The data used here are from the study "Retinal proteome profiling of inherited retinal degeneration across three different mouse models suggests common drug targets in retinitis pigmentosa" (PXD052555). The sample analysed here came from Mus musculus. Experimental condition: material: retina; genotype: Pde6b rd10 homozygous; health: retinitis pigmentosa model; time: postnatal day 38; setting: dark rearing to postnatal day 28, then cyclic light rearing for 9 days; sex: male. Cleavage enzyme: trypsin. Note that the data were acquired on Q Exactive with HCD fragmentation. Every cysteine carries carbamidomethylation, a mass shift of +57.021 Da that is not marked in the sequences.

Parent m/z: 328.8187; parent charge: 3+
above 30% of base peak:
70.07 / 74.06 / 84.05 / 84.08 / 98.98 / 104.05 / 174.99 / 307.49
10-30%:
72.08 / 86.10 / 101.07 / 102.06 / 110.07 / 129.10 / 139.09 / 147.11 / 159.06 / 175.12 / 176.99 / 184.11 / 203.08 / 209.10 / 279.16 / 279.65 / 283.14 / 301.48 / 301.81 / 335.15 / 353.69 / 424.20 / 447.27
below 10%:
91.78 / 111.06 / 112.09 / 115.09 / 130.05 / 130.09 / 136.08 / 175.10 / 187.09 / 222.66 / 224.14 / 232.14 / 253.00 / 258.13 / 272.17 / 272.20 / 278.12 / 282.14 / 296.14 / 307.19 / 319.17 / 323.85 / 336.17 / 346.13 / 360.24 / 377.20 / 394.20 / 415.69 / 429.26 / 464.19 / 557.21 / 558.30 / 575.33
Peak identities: 74.06 y1 2+; 84.05 Q-NH3 immonium; 84.08 K-NH3 immonium; 101.07 Q immonium; 104.05 M immonium; 112.09 R-NH3 immonium; 129.10 y1-H2O; 130.09 y1-NH3; 147.11 y1; 224.14 y4 2+; 279.16 y5-H2O 2+; 279.65 y5-NH3 2+; 307.49 precursor-CH4SO 3+; 346.13 b3-CH4SO; 353.69 y6 2+; 360.24 y3; 429.26 y4-H2O; 447.27 y4; 558.30 y5-NH3; 575.33 y5
Assignment: M[Oxidation]MMQSGRK (low, 60%) or MM[Oxidation]MQSGRK (very low, 30%) or MMM[Oxidation]QSGRK (very low, 5%)
Positional isomers that this scan does not fully resolve.
Precursor neutral mass: 983.434 Da